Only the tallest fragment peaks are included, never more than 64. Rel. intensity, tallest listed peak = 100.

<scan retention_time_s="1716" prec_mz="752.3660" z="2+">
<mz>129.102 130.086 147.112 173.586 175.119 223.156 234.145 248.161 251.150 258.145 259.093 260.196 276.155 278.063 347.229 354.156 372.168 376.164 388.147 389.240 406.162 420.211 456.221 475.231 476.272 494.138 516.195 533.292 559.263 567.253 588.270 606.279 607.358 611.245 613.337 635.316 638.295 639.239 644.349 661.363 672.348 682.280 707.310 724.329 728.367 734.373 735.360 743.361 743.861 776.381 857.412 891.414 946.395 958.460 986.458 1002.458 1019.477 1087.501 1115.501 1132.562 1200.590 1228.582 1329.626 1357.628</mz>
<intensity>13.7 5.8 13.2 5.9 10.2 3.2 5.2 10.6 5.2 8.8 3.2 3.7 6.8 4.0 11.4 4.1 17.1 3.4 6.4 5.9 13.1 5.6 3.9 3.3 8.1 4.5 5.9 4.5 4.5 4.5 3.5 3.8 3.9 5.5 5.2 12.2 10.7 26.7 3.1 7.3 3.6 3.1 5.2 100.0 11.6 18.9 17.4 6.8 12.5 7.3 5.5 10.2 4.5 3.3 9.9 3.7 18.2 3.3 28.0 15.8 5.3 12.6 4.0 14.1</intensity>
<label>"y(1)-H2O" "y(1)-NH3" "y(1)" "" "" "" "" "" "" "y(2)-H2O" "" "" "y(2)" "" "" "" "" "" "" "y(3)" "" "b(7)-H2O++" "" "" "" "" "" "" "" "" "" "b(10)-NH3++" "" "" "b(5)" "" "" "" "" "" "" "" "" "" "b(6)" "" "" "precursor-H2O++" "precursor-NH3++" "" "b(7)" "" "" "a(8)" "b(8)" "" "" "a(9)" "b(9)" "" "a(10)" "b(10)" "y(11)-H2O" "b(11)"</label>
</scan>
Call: RSQLQDEEELEK
Assignment confidence: almost certain
Elemental formula: C61H102N18O26 | Monoisotopic mass: 1502.7213 Da | Error: -2.5 ppm | Explained intensity: 30% | Source protein: Cytochrome P450 4A12B (Cyp4a12b, A2A974) | Precursor neutral mass: 1502.717 Da | Order taken from the database: R1-Q5

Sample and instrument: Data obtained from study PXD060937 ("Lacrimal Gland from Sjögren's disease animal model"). Biological source: Mus musculus. Sample conditions: material: lacrimal gland; strain: BALB/c; health: healthy control; time: 38 weeks of age; extract: urea lysate, S-Trap tryptic digest. Cleavage enzyme: trypsin. Precursors were fragmented using HCD; instrument: Orbitrap Fusion ETD.